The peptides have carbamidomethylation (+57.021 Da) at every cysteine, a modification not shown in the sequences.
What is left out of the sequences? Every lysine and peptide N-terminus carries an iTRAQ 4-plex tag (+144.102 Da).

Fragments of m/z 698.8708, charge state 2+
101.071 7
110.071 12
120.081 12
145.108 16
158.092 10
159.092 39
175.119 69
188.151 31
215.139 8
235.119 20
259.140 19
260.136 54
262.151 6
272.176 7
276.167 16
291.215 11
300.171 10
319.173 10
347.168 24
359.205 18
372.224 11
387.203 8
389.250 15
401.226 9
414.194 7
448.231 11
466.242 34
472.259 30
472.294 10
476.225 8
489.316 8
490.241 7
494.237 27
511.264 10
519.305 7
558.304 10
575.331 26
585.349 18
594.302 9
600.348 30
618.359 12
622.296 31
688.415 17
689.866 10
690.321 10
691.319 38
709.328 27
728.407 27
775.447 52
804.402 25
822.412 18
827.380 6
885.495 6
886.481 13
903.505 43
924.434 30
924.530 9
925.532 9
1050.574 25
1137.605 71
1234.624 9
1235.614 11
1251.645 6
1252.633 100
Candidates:
- DSFQSLWLTR (prob. 99%)
PTMs: only the fixed ones
Theoretical neutral mass: 1395.7268 Da
Mass error: +0.1 ppm
From protein: Actin-like 11 (Actl11, Q9D5V1)
Labelled peaks:
101.071 7 Imm-Q
110.071 12 unknown
120.081 12 Imm-F
145.108 16 tag ion
158.092 10 y1-17
159.092 39 Imm-W
175.119 69 y1
188.151 31 unknown
215.139 8 int LT
235.119 20 unknown
259.140 19 y2-17
260.136 54 b1
262.151 6 unknown
272.176 7 int LW-28
276.167 16 y2
291.215 11 unknown
300.171 10 int LW
319.173 10 a2
347.168 24 b2
359.205 18 unknown
372.224 11 y3-17
387.203 8 int SLW
389.250 15 y3
401.226 9 unknown
414.194 7 unknown
448.231 11 unknown
466.242 34 a3
472.259 30 unknown
472.294 10 unknown
476.225 8 b3-18
489.316 8 unknown
490.241 7 unknown
494.237 27 b3
511.264 10 unknown
519.305 7 unknown
558.304 10 y4-17
575.331 26 y4
585.349 18 unknown
594.302 9 a4
600.348 30 unknown
618.359 12 unknown
622.296 31 b4
688.415 17 y5
689.866 10 p-18^2
690.321 10 unknown
691.319 38 b5-18
709.328 27 b5
728.407 27 unknown
775.447 52 y6
804.402 25 b6-18
822.412 18 b6
827.380 6 unknown
885.495 6 y7-18
886.481 13 y7-17
903.505 43 y7
924.434 30 unknown
924.530 9 unknown
925.532 9 unknown
1050.574 25 y8
1137.605 71 y9
1234.624 9 unknown
1235.614 11 unknown
1251.645 6 unknown
1252.633 100 unknown

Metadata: The sample was sourced from Mus musculus. Recorded for this sample: material: sperm; itraq mix: Cmtm4 knockout and wild type. Protein cleavage by trypsin. Acquired on Q Exactive.